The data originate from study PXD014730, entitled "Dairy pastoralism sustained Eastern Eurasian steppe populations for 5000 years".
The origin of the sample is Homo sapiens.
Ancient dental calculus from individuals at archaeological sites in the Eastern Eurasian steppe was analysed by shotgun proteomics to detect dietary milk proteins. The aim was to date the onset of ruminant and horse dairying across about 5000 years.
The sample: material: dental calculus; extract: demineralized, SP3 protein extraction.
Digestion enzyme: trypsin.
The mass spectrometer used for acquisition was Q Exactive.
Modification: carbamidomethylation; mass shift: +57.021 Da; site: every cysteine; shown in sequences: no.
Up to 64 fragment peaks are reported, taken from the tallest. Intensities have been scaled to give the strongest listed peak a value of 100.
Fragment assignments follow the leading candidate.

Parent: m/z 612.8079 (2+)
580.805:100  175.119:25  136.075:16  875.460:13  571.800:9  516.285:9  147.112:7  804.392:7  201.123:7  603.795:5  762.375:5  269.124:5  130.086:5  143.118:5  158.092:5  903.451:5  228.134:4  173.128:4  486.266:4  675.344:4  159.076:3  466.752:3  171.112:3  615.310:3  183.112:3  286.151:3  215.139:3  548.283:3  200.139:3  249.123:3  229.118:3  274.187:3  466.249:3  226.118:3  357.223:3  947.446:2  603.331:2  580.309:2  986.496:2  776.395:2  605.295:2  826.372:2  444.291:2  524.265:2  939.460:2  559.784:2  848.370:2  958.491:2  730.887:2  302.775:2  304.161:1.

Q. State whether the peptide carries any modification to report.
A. Yes. Present: deamidation on Q6 and oxidation on M8.

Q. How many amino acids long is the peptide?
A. Peptide length = 9 residues.

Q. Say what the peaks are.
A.
mz,ion
175.119,y1
826.372,y6
939.460,y7
548.283,y8^2
286.151,b2
675.344,b5
804.392,b6
903.451,b7
158.092,y1-NH3
357.223,y3-CH4SO
486.266,y4-CH4SO
615.310,y5-CH4SO
762.375,y6-CH4SO
516.285,y8-CH4SO^2
269.124,b2-NH3
986.496,b8-CH4SO
776.395,a6
875.460,a7
580.805,parent-CH4SO^2
603.795,parent-H2O^2

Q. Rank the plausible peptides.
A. ERLFEQ[+0.9840]VM[+15.9949]R (very high, 99%)

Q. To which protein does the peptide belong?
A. Myeloperoxidase (MPO, P05164), residues 570 to 578.